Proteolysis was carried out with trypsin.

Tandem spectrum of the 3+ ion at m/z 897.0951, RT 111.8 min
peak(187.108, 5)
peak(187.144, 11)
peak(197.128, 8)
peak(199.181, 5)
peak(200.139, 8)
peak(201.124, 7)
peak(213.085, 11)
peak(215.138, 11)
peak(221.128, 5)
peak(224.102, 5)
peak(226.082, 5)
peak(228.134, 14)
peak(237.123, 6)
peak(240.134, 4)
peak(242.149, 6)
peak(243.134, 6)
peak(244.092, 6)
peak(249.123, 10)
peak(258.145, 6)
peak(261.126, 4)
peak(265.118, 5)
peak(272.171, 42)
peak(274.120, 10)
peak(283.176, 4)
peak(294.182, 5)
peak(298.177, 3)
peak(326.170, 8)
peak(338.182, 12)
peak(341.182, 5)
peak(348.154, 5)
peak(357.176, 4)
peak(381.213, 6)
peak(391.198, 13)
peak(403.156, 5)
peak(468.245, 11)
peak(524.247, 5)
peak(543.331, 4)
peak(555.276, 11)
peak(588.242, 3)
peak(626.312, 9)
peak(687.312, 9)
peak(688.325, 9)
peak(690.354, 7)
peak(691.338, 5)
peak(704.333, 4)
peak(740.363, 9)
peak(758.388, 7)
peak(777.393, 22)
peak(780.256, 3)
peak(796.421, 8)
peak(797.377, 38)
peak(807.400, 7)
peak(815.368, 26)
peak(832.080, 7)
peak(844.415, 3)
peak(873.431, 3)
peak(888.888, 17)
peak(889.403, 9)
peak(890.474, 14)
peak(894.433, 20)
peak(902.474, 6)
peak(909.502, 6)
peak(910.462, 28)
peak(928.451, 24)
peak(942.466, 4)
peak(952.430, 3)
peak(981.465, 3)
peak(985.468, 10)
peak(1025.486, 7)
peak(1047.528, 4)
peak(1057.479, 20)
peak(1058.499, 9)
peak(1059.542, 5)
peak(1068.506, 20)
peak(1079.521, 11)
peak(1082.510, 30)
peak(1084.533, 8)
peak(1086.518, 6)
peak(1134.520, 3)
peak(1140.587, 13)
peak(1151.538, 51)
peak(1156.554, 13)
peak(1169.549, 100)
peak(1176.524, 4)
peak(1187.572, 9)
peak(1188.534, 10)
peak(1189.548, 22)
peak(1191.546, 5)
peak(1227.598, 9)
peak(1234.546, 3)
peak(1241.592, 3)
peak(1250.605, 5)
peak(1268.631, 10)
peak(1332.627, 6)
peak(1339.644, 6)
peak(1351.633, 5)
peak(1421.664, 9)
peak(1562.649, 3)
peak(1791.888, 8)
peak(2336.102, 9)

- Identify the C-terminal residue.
  Lysine (K).

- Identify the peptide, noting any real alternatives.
  1. VAESHYQLGTTYAVSGDLGNASSSFK (prob. 98%)

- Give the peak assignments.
  294.182 = y(2), 381.213 = y(3), 468.245 = y(4), 555.276 = y(5), 626.312 = y(6), 740.363 = y(7), 797.377 = y(8), 910.462 = y(9), 1025.486 = y(10), 1082.510 = y(11), 1169.549 = y(12), 1339.644 = y(14), 524.247 = b(5), 687.312 = b(6), 815.368 = b(7), 928.451 = b(8), 985.468 = b(9), 1086.518 = b(10), 1187.572 = b(11), 1421.664 = b(13), 1151.538 = y(12)-18, 1250.605 = y(13)-18, 1068.506 = b(10)-18, 1332.627 = b(12)-18, 1189.548 = b(24)-18^2, 187.108 = int(VS), 237.123 = int(TY-28), 240.134 = int(AVS-18), 242.149 = int(QL), 258.145 = int(AVS), 265.118 = int(TY)

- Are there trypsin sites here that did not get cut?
  No missed sites.

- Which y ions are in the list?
  y2, y3, y4, y5, y6, y7, y8, y9, y10, y11, y12 and y14.

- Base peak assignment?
  m/z 1169.549 represents y(12), namely the last 12 residues (SGDLGNASSSFK), charge 1+.